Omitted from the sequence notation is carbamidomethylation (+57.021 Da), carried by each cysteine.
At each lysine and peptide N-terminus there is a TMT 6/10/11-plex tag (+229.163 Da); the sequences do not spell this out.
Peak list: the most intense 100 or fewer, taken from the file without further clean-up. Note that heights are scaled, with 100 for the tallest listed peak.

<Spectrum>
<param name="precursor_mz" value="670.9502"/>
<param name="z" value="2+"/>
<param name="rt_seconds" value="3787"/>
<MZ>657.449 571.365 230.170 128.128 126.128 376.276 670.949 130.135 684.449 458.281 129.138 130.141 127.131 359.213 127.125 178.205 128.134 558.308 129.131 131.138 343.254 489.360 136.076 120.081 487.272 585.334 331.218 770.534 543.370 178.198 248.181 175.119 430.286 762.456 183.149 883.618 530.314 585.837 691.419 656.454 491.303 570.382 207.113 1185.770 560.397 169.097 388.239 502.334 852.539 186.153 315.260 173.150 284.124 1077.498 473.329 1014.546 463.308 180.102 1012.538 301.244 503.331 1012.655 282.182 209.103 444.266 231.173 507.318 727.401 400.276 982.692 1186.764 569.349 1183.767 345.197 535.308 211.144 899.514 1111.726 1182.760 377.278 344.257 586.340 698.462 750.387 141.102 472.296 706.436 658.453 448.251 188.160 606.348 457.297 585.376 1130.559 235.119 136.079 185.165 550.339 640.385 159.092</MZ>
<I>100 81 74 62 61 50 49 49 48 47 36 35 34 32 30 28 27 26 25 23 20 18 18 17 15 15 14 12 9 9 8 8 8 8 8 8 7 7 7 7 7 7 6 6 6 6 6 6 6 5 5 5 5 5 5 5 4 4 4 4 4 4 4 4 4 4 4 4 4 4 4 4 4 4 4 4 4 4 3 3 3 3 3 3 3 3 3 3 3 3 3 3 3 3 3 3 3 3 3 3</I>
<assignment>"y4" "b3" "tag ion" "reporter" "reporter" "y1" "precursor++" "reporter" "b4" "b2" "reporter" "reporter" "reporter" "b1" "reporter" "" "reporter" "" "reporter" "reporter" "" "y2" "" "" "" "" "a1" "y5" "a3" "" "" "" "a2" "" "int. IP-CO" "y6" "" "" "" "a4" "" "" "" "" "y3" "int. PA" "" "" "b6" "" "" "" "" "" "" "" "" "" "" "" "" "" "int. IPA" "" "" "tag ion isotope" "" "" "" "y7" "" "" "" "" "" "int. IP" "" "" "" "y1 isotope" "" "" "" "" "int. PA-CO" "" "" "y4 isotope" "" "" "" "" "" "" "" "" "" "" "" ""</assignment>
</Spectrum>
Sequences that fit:
1) EVLIPALK - near certain
Modifications: only the fixed ones
Chemical formula: C58[13C]8H115N11[15N]2O15
Monoisotopic mass: 1339.8845 Da
Share of listed intensity explained: 71%
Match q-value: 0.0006
Source protein: 2-oxoglutarate dehydrogenase complex component E1 (Ogdh, Q60597)
Taxon: Mus musculus
Measured neutral mass: 1339.886 Da
Peptide ends: one end was not made by the enzyme

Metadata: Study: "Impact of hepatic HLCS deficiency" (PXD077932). The material is from Mus musculus. Experimental condition: run type: fraction series; material: liver; genotype: Hlcs floxed; time: 24 h fasted; tmt mix: eGFP-injected control and iCre-injected Hlcs liver knockout; fraction: 11. Protease: trypsin. Precursors were fragmented using HCD; instrument: Orbitrap Fusion Lumos.